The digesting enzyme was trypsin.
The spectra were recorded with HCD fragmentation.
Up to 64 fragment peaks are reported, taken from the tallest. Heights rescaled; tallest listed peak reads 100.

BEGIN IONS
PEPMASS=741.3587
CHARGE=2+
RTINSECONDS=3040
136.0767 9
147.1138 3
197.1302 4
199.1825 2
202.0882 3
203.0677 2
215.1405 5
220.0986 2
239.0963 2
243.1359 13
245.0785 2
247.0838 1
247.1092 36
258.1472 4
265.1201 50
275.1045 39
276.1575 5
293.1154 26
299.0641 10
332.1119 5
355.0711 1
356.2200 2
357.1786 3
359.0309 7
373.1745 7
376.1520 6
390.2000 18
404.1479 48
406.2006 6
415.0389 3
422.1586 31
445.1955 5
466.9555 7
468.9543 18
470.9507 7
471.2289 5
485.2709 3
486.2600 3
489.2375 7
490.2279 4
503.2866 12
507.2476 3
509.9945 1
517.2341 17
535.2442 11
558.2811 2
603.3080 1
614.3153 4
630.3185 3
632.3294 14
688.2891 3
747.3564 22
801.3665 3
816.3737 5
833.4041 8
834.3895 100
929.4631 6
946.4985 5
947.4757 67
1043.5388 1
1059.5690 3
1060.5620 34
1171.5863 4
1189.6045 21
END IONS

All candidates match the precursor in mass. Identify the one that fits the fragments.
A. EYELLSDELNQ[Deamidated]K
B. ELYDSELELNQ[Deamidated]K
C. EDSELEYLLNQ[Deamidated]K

Answer: A
Counting the matched b and y ions gives 13 for A, 7 for B and 6 for C.

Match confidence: confident
Peak annotations: 136.0767 = imm. Y | 147.1138 = y1 | 203.0677 = int SD | 215.1405 = int EL-CO | 243.1359 = int EL | 245.0785 = int DE | 258.1472 = y2-H2O | 265.1201 = a2 | 275.1045 = b2-H2O | 276.1575 = y2 | 293.1154 = b2 | 332.1119 = int SDE | 356.2200 = int ELL | 357.1786 = int ELN | 373.1745 = y3-NH3 | 390.2000 = y3 | 404.1479 = b3-H2O | 406.2006 = int YEL | 422.1586 = b3 | 445.1955 = int LSDE | 486.2600 = y4-NH3 | 503.2866 = y4 | 507.2476 = a4 | 517.2341 = b4-H2O | 535.2442 = b4 | 614.3153 = y5-H2O | 630.3185 = b5-H2O | 632.3294 = y5 | 747.3564 = y6 | 816.3737 = y7-H2O | 834.3895 = y7 | 929.4631 = y8-H2O | 947.4757 = y8 | 1043.5388 = y9-NH3 | 1060.5620 = y9 | 1171.5863 = y10-H2O | 1189.6045 = y10